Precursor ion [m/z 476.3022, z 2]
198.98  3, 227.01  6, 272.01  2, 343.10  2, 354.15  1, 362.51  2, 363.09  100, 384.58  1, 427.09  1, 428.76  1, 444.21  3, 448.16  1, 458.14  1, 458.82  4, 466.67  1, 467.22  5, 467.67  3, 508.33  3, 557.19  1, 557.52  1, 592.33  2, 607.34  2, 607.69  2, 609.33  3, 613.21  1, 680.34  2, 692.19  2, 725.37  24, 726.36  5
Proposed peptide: ILPALTAPR
Estimated confidence: 99%
Mods: none
Elemental formula: C44H78N12O11
Monoisotopic mass: 950.5913 Da
Cleavages seen: 4 of 8
Protein: histidine kinase (HLI17_04565, A0A7Y2R1H8)
Location: 226-234
Stretches of unproven order: P3-L5, P8-R9
Interpreted peaks: y7++ at 363.09 | y7 at 725.37 | b2 at 227.01 | prec-H2O++ at 467.22 | y7 isotope at 726.36 | a2 at 198.98 | b6 at 609.33 | y4 at 444.21 | b5 at 508.33 | y2 at 272.01

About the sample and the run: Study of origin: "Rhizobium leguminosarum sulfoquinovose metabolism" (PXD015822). Species: Rhizobium cf. leguminosarum. Experimental condition: material: whole cell lysate; treatment: sulfoquinovose. Protein digestion was performed with trypsin. Spectra were recorded on LTQ Orbitrap Elite using CID fragmentation. Fragment masses are of low resolution, good to about 0.5 m/z.